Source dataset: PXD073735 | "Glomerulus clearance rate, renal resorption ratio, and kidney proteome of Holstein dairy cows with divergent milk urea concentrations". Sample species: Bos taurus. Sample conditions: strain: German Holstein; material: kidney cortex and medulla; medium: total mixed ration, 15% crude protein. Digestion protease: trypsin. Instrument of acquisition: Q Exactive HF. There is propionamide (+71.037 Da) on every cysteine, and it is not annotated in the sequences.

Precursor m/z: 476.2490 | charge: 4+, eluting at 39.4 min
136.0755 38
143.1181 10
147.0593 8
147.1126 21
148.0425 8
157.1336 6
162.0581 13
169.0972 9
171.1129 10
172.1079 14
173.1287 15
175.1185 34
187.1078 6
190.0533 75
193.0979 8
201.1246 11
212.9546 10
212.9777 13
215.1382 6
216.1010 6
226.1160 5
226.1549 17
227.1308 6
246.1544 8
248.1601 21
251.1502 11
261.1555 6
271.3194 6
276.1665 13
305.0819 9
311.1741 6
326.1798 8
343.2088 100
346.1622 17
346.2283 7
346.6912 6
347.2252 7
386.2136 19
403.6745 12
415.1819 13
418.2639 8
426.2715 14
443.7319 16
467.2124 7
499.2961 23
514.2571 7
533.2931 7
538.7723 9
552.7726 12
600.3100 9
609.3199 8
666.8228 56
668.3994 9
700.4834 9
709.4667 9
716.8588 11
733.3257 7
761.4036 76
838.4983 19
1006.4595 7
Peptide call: KPTVCFYGHLDVQPAR
Conf.: 99%
Modifications: only the fixed ones | Matched intensity: 33% | Species: Bos taurus
Fragment assignments:
* 175.1185 = y1
* 246.1544 = y2
* 343.2088 = y3
* 172.1079 = y3++
* 226.1549 = b2
* 426.2715 = b4
* 600.3100 = b5
* 552.7726 = b9++
* 666.8228 = b11++
* 326.1798 = y3-NH3
* 136.0755 = immonium Y